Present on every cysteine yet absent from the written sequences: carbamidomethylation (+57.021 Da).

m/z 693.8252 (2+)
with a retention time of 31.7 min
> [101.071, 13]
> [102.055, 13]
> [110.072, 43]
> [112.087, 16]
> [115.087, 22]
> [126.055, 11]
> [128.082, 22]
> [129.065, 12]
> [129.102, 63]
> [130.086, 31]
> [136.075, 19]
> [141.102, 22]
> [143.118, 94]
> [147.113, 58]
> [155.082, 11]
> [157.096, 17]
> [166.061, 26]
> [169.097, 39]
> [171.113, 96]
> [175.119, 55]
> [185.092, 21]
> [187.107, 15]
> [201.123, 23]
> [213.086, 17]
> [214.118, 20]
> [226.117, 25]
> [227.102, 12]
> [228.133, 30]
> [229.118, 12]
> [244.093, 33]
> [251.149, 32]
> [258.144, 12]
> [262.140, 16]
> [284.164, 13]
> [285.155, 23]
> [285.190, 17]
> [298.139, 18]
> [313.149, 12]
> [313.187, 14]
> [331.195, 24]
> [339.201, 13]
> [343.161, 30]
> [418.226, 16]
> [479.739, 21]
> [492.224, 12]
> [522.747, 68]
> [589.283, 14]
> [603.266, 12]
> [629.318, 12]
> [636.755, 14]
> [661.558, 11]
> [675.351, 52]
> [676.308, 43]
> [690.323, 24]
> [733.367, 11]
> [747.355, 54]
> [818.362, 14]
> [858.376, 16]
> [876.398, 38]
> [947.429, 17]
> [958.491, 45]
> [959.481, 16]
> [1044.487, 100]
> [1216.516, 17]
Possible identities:
#1 VAGDPAEGPTTEDK (99%)
Molecular formula: C57H91N15O25
Calculated monoisotopic mass: 1385.6311 Da
Bonds covered: 10 of 13
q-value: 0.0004
Protein match: Serine protease K12H4.7 (CELE_F19C7.2, Q19589)
Position in protein: 33-46
Organism: Caenorhabditis elegans
Residues whose order the peaks leave open: V1-A2, P9-T10, T11-E12
Peak identities: 101.071: int(AG-CO), 102.055: immonium E, 129.065: int(AG), 129.102: y(1)-H2O+, 130.086: y(1)-NH3+, 141.102: int(PA-CO), 143.118: a(2)+, 147.113: y(1)+, 155.082: int(GP), 169.097: int(PA), 171.113: b(2)+, 185.092: int(DP-CO), 213.086: int(DP), 228.133: b(3)+, 244.093: int(AGD), 262.140: y(2)+, 298.139: int(PAE), 343.161: b(4)+, 492.224: y(4)+, 522.747: y(10)++, 690.323: y(6)+, 747.355: y(7)+, 858.376: y(8)-H2O+, 876.398: y(8)+, 947.429: y(9)+, 1044.487: y(10)+, 1216.516: y(12)+

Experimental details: The study covers Caenorhabditis elegans and Homo sapiens. Proteins were proteolysed with trypsin. Instrument: Q Exactive HF, HCD.